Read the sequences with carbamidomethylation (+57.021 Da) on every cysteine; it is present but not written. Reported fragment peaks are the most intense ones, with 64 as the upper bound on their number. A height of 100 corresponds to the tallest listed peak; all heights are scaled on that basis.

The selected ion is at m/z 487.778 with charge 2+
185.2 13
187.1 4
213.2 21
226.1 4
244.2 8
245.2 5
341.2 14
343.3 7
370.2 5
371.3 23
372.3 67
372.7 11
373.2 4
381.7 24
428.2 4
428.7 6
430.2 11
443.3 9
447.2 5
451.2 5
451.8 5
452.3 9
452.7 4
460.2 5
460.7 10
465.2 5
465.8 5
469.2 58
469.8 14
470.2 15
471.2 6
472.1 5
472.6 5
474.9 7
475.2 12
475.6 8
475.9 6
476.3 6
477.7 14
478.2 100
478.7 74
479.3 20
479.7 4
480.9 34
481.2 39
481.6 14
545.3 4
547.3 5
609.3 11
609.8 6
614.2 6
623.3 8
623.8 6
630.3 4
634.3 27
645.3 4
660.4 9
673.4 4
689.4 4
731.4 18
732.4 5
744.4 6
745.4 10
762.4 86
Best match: LVQSADLTK
Confidence: near certain, 98%
Could also be: none close
PTMs: none
Elemental formula: C42H75N11O15
Calculated mass: 973.5444 Da
Matched intensity: 35%
Bond coverage: 4 of 8
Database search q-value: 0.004
Observed mass: 973.541 Da
Order not shown by the fragments: L1-V2, A5-D6, L7-K9
Explained peaks:
* 185.2 = a2
* 213.2 = b2
* 341.2 = b3
* 343.3 = y3-18
* 381.7 = y7(2+)
* 428.2 = b4
* 478.7 = precursor-18(2+)
* 481.2 = b5-18
* 547.3 = y5
* 614.2 = b6
* 634.3 = y6
* 744.4 = y7-18
* 745.4 = y7-17
* 762.4 = y7

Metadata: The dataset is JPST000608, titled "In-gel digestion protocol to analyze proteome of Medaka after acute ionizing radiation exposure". Adult wild-type Medaka were either sham-exposed or acutely exposed to 0.5 Gy of caesium-137 gamma radiation, then dissected 24 h later into carcasses, organs and intestines. Tissue proteomes were compared by SDS-PAGE lane fractionation, in-gel tryptic digestion and LC-MS/MS to find radiation-responsive proteins. Proteins were digested with trypsin. Fragment tolerance: 0.5 m/z.